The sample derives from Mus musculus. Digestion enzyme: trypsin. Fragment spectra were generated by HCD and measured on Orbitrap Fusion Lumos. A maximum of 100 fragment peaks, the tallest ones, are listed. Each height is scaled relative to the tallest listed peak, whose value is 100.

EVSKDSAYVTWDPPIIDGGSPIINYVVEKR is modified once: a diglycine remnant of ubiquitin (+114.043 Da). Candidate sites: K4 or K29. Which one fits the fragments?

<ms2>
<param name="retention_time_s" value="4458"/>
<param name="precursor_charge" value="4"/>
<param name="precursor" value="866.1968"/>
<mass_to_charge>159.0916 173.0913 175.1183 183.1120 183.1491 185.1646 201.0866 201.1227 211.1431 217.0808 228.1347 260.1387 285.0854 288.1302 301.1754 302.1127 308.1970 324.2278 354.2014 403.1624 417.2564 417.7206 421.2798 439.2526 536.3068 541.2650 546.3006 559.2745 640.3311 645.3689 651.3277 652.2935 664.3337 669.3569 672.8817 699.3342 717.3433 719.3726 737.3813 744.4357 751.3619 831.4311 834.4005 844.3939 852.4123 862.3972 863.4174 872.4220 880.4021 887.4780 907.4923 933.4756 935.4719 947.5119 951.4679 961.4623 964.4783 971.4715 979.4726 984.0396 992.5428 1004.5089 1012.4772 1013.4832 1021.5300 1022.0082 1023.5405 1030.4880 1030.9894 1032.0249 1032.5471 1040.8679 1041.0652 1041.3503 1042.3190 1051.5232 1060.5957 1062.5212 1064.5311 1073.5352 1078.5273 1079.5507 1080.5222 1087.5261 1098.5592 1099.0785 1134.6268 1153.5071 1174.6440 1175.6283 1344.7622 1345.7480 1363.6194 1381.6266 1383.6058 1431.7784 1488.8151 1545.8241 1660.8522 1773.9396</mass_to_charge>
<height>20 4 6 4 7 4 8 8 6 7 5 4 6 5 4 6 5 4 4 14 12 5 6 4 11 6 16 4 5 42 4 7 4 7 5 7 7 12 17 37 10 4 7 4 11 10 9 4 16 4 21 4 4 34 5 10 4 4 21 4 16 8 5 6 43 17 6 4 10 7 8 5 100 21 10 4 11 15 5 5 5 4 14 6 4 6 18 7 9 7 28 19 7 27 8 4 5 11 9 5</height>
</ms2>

The ion evidence from y4 at 645.3689, y7 at 1021.5300 and y18^2+ at 1041.0652 matches a modified K29 and not a modification on K4. So it is K29: EVSKDSAYVTWDPPIIDGGSPIINYVVEK[+114.0429]R.

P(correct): 99%
Ion assignments:
159.09  imm(W)
175.12  y1
183.15  internal-PI-28
201.12  a2
211.14  internal-PI
228.13  internal-IN
302.11  internal-WD
308.20  internal-PPI
324.23  internal-PII
403.16  internal-TWD
417.26  y2
421.28  internal-PPII
439.25  internal-PIID
536.31  internal-PPIID
541.27  b5-18
546.30  y3
559.27  b5
645.37  y4
672.88  y10^2+
699.33  b7-18
717.34  b7
744.44  y5
852.41  a8
862.40  b8-18
880.40  b8
887.48  y15^2+
907.49  y6
961.46  b9-18
979.47  b9
984.04  y17-17^2+
992.54  y17^2+
1004.51  y7-17
1021.53  y7
1032.55  y18-17^2+
1041.07  y18^2+
1062.52  b10-18
1080.52  b10
1134.63  y8
1344.76  y10
1363.62  b12-18
1381.63  b12
1431.78  y11
1488.82  y12
1545.82  y13
1660.85  y14
1773.94  y15